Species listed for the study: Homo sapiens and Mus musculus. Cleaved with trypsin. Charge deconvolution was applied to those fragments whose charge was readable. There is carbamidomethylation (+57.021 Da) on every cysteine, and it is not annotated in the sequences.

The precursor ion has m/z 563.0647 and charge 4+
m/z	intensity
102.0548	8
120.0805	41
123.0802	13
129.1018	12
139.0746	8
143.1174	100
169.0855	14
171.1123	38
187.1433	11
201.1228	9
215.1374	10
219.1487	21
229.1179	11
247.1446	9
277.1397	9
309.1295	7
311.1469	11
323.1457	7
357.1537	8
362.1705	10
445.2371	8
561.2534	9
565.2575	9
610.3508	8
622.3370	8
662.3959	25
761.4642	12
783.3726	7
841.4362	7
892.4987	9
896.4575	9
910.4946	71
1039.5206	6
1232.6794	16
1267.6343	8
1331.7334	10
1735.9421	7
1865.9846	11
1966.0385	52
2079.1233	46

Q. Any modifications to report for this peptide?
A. No.

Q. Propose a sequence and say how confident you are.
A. {"AVITEEFKVPDKMVGFIIGR": "99%"}

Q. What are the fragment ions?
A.
143.1174 → a2
1966.0385 → y17
2079.1233 → y18
120.0805 → immonium F
171.1123 → b2
662.3959 → y6
1232.6794 → y11
761.4642 → y7
187.1433 → int. IT-CO
215.1374 → int. IT
1331.7334 → y12
892.4987 → y8
896.4575 → b16++
102.0548 → immonium E
622.3370 → y16+++
1735.9421 → y15

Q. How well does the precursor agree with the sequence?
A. Computed m/z 563.0645, giving +0.3 ppm error.

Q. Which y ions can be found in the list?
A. y6, y7, y8, y11, y12, y15, y16, y17 and y18.